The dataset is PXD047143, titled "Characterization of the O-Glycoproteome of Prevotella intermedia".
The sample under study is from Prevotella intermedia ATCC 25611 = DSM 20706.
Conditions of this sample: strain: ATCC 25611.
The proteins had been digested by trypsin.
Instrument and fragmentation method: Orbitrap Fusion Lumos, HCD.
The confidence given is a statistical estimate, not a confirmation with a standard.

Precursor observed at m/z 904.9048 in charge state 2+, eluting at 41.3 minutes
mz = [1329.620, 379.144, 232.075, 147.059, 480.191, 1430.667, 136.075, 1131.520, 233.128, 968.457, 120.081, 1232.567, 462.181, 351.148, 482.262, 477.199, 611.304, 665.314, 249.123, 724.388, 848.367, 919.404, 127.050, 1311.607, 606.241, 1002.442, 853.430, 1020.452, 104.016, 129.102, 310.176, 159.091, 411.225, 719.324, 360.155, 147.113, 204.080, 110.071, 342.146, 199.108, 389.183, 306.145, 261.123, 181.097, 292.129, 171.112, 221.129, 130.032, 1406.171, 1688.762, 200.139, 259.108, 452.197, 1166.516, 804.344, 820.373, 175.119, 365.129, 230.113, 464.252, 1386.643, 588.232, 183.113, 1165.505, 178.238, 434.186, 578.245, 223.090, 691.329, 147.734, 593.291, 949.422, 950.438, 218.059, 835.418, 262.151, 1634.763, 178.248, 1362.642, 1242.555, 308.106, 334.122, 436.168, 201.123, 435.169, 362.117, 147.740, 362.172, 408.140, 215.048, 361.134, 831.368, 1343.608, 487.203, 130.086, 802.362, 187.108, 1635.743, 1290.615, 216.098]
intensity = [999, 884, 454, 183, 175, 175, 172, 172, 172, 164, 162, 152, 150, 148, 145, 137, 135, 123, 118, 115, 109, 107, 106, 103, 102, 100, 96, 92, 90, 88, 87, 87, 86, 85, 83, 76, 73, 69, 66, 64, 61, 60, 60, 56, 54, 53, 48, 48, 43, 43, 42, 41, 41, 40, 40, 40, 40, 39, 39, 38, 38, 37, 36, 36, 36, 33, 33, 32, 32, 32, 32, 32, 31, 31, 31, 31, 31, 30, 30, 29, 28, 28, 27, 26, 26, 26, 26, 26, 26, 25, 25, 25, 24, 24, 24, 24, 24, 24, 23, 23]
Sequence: C[Propionamide]GFTPTYDELEATYK
Probability correct: 0.90
Not ruled out: none
PTMs: propionamide on C1
Elemental formula: C81H117N17O28S
Monoisotopic mass: 1807.7975 Da
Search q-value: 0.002
Neutral mass: 1807.795 Da
Order not fixed by the main ion series: none
Fragment assignments: 120.081 [Imm-F] | 129.102 [y1-H2O] | 130.086 [y1-NH3] | 136.075 [Imm-Y] | 147.059 [a1] | 147.113 [y1] | 171.112 [int. TP-CO] | 181.097 [int. TP-H2O] | 199.108 [int. TP] | 204.080 [a2] | 221.129 [int. FT-CO] | 232.075 [b2] | 249.123 [int. FT] | 306.145 [int. GFT] | 310.176 [y2] | 351.148 [a3] | 361.134 [b3-H2O] | 362.172 [int. PTY] | 379.144 [b3] | 408.140 [int. YDE] | 411.225 [y3] | 452.197 [a4] | 462.181 [b4-H2O] | 464.252 [y4-H2O] | 477.199 [int. PTYD] | 480.191 [b4] | 482.262 [y4] | 487.203 [int. DELE] | 593.291 [y5-H2O] | 606.241 [int. PTYDE] | 611.304 [y5] | 665.314 [y11++] | 719.324 [int. PTYDEL] | 724.388 [y6] | 835.418 [y7-H2O] | 853.430 [y7] | 950.438 [y8-H2O] | 968.457 [y8] | 1131.520 [y9] | 1232.567 [y10] | 1311.607 [y11-H2O] | 1329.620 [y11] | 1430.667 [y12] | 1634.763 [y14]